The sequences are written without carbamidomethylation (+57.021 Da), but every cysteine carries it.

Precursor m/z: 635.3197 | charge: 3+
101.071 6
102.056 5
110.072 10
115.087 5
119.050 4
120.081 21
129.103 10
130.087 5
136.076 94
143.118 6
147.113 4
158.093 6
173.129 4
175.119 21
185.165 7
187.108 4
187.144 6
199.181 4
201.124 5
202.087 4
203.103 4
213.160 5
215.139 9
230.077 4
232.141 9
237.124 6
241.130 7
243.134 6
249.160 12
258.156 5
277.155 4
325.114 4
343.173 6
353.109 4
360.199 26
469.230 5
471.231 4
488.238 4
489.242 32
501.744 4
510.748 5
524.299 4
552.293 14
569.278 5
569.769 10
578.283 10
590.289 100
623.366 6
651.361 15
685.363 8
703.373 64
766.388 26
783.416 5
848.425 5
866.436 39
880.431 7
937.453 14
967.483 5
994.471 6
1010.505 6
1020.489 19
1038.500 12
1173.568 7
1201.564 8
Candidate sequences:
* TRFFVDNGTYLTEQGR (99%)
PTMs: none; Formula: C84H126N24O27; Calculated mass: 1902.9224 Da; Mass error: +7.8 ppm; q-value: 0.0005; Measured neutral mass: 1902.937 Da
Annotation:
* 590.289 = y5
* 136.076 = immonium Y
* 703.373 = y6
* 866.436 = y7
* 489.242 = y4
* 766.388 = b6
* 360.199 = y3
* 175.119 = y1
* 120.081 = immonium F
* 1020.489 = b9-H2O
* 651.361 = b5
* 552.293 = b4
* 937.453 = b8
* 1038.500 = b9
* 249.160 = internal-YL-CO
* 215.139 = internal-LT
* 232.141 = y2
* 1201.564 = b10
* 685.363 = y6-H2O
* 1173.568 = a10
* 241.130 = b2-NH3
* 880.431 = b7
* 158.093 = y1-NH3
* 187.144 = internal-LT-CO
* 1010.505 = a9
* 343.173 = y3-NH3
* 623.366 = a5
* 101.071 = immonium Q
* 258.156 = b2
* 469.230 = b8²⁺
* 967.483 = y8
* 510.748 = b9-H2O²⁺
* 102.056 = immonium E
* 848.425 = y7-H2O
* 524.299 = a4
* 230.077 = internal-DN
* 277.155 = internal-YL
* 471.231 = y4-H2O

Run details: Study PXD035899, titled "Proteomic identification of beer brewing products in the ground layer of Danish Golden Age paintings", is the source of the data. Digestion enzyme: trypsin. Recorded with HCD fragmentation (instrument: Q Exactive HF).